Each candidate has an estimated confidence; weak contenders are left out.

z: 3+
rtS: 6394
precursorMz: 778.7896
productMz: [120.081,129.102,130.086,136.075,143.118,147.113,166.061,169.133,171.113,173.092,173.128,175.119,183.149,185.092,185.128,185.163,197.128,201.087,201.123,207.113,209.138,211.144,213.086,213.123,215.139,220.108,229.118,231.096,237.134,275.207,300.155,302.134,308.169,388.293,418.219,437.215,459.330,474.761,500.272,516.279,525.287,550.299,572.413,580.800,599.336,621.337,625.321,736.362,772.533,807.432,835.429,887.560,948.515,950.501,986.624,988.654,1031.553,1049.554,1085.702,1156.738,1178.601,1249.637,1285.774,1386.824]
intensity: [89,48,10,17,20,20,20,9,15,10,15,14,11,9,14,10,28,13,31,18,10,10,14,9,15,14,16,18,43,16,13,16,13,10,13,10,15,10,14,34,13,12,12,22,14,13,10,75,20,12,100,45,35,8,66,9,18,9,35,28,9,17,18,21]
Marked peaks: 147.113 y1 +K; 275.207 y2 +K; 388.293 y3 +I; 459.330 y4 +A; 572.413 y5 +L; 772.533 y7 +SI; 887.560 y8 +D; 986.624 y9 +V; 1085.702 y10 +V; 1156.738 y11 +A; 1285.774 y12 +E; 1386.824 y13 +T; 237.134 b2 +VH; 308.169 b3 +A; 437.215 b4 +E; 550.299 b5 +L; 621.337 b6 +A; 736.362 b7 +D; 835.429 b8 +V; 418.219 b8(2+); 948.515 b9 +L; 474.761 b9(2+); 1049.554 b10 +T; 525.287 b10(2+); 1178.601 b11 +E; 1249.637 b12 +A; 625.321 b12(2+); 129.102 y1-H2O; 130.086 y1-NH3; 1031.553 b10-H2O; 516.279 b10-H2O(2+); 580.800 b11-H2O(2+); 209.138 a2; 807.432 a8; 143.118 int. AV-CO; 171.113 int. AV; 173.092 int. AE-CO; 173.128 int. SI-CO; 185.128 int. LA; 197.128 int. LT-H2O; 201.087 int. AE; 201.123 int. SI; 213.086 int. TE-H2O; 215.139 int. LT; 231.096 int. TE; 300.155 int. LAD; 302.134 int. TEA
Candidate: VHAELADVLTEAVVDSILAIKK, 0.99
Mods: none; Formula: C105H180N26O33; Theoretical neutral mass: 2333.3206 Da; Backbone bonds with an ion: 19 of 21; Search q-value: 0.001; Protein: T-complex protein 1 subunit zeta (CCT6A, P40227); Taxon: Homo sapiens; Precursor neutral mass: 2333.347 Da

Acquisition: Sample: Homo sapiens. Sample conditions: strain: HEK293T; material: cells; genotype: USP13 overexpression; medium: DMEM with 10% fetal bovine serum; time: 48 h after transfection. enzyme=trypsin. The mass spectrometer used was Q Exactive, with HCD as the fragmentation method.